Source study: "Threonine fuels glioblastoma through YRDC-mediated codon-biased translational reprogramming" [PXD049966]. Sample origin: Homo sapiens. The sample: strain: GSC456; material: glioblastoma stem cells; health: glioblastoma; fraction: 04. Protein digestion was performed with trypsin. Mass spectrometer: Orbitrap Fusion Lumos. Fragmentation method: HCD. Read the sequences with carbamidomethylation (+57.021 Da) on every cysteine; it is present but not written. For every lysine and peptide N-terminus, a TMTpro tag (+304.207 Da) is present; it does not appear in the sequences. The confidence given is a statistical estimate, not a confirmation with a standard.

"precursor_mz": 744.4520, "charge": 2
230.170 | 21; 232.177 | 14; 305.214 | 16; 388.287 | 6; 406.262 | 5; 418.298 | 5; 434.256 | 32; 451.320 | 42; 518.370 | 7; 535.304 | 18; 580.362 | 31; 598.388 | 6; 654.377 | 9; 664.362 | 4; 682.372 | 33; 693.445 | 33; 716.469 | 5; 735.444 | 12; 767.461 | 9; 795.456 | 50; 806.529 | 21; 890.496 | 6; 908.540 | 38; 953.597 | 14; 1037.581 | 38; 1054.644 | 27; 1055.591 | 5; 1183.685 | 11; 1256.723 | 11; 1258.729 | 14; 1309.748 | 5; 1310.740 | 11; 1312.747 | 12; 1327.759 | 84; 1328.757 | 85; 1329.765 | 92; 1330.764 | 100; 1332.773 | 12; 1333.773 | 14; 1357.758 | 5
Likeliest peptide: TEFILEK
Certainty: 40%
Competing matches: TFEILEK 35%
Two adjacent residues could be the other way round.
Precursor neutral mass: 1486.889 Da
Ions assigned (top candidate):
305.214: intact tag
406.262: b(1)
451.320: y(1)
535.304: b(2)
580.362: y(2)
654.377: a(3)
664.362: b(3)-H2O
682.372: b(3)
693.445: y(3)
735.444: precursor-H2O(2+)
767.461: a(4)
795.456: b(4)
806.529: y(4)
908.540: b(5)
953.597: y(5)
1037.581: b(6)